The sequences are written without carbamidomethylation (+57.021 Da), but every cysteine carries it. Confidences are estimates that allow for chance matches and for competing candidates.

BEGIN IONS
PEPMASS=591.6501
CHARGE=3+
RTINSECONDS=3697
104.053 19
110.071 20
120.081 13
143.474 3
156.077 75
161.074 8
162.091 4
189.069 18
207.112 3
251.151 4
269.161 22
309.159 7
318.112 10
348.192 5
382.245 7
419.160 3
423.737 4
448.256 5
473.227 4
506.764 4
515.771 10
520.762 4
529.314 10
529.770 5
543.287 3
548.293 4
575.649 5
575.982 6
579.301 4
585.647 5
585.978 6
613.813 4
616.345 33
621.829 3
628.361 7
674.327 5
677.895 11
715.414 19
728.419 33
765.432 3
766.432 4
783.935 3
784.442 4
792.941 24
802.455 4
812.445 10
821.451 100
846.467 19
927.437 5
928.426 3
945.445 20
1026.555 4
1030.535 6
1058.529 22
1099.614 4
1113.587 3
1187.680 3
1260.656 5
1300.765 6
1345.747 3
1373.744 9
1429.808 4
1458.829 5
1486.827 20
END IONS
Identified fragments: y15++ = 821.451; y1+ = 156.077; y13++ = 728.419; y5+ = 616.345; y14++ = 792.941; b10+ = 1058.529; y2+ = 269.161; b9+ = 945.445; H immonium = 110.071; y6+ = 715.414; M immonium = 104.053; b2+ = 189.069; F immonium = 120.081; y12++ = 677.895; b3+ = 318.112; y15-H2O++ = 812.445; y4+ = 529.314; a2+ = 161.074; y11++ = 628.361; y3+ = 382.245; a10+ = 1030.535; precursor-NH3+++ = 585.978; int(SFL) = 348.192; b9-H2O+ = 927.437; b10++ = 529.770; b6+ = 674.327; precursor-H2O+++ = 585.647; y14-H2O++ iso1 = 784.442; y2-H2O+ = 251.151; b12-H2O++ = 613.813; b9++ = 473.227; y10+ = 1099.614; b10-H2O++ = 520.762; b11++ = 579.301; b9-NH3+ = 928.426; b4+ = 419.160; y14-H2O++ = 783.935
Proposed peptide: MGETVRPSSIVSFLLH - 0.99
Modified residues: none | Explained intensity: 78% | From protein: Condensin complex subunit dpy-26 (dpy-26, G5EGE9) | Species: Caenorhabditis elegans | Specificity: one end was not made by the enzyme | Residues whose order the peaks leave open: P7-S9

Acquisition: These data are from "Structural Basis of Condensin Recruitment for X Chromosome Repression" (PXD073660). The sample originates from Caenorhabditis elegans. Conditions of this sample: treatment: BS3 cross-linking; dose: 0.5 mM BS3; extract: in-gel trypsin digest of cross-linked bands. The digesting enzyme was trypsin. Mass spectrometer used: Orbitrap Ascend.